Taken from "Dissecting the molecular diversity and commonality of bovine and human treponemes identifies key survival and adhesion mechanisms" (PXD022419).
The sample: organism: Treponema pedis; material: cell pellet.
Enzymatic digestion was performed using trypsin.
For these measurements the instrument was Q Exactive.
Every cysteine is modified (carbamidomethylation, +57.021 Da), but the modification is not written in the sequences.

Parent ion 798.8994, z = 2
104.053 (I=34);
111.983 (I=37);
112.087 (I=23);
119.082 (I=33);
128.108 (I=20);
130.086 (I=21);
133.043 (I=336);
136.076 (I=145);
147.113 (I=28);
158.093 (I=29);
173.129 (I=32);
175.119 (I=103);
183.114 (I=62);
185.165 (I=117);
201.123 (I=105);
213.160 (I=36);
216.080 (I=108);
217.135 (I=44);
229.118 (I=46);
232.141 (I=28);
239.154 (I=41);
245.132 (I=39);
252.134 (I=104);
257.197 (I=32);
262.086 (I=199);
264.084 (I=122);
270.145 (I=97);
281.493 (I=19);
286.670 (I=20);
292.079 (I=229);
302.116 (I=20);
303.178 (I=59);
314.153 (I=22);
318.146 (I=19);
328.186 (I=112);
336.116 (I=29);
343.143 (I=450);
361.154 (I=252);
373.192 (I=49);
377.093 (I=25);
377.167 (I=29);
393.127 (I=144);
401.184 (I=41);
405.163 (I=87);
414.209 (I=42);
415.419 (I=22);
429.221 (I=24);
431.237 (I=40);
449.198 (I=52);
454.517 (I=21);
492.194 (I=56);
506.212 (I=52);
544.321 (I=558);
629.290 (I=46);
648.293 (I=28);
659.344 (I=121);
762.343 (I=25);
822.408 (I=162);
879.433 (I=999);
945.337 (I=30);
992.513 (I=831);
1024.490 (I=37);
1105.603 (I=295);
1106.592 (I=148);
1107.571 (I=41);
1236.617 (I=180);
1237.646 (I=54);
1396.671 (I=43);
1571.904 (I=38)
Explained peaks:
Imm-M 104.05
Imm-R-17 112.09
Imm-C(cam) 133.04
Imm-Y 136.08
y1-17 158.09
a2 173.13
y1 175.12
b2-18 183.11
b2 201.12
MI-28 internal 217.14
DI internal 229.12
y2 232.14
MI internal 245.13
TC internal 262.09
CM-28 internal 264.08
CM internal 292.08
y3 303.18
b3-18 343.14
b3 361.15
TCM internal 393.13
CMI internal 405.16
y4-17 414.21
y4 431.24
b4 492.19
TCMI internal 506.21
y5 544.32
y6 659.34
y7 822.41
y8 879.43
y9 992.51
y10 1105.60
y12 1396.67
Sequence: VTCMILGYDIQAGR - 99%
Modifications: only the fixed ones | Explained intensity: 76% | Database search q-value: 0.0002 | Protein: Cytidylate kinase (cmk, S6A0W4) | Protein positions: 567-580